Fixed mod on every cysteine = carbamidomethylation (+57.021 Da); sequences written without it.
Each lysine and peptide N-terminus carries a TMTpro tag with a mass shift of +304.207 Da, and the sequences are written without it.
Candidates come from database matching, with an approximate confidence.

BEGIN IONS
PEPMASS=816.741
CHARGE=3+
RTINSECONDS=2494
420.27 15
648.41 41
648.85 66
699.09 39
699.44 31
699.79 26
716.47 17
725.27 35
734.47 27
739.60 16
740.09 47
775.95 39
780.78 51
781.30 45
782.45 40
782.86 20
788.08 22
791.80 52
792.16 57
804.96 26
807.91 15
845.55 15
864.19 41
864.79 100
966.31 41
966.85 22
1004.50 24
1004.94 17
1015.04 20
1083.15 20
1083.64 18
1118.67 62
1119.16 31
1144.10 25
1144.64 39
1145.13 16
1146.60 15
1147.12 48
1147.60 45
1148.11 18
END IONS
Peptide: DVSQSSSYSQTEEKAHG
Chance of being right: 0.75
Close rivals: something else, probability 0.25
Precursor neutral mass: 2447.201 Da
Marked peaks: 716.47 is y4+, 845.55 is y5+, 1015.04 is y16++, 420.27 is b1+, 734.47 is b4+, 1083.15 is b14++, 1118.67 is b15++, 791.80 is b16+++

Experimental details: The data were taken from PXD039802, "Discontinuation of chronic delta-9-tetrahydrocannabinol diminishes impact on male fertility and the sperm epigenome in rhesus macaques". Species: Macaca mulatta. Experimental condition: run type: fraction series; material: seminal fluid; mixed conditions: pre-THC, moderate THC, heavy THC and post-discontinuation samples plus pooled reference. Protease used: trypsin. Acquisition was done on Orbitrap Fusion. MS2 resolution: low (0.5 m/z tolerance).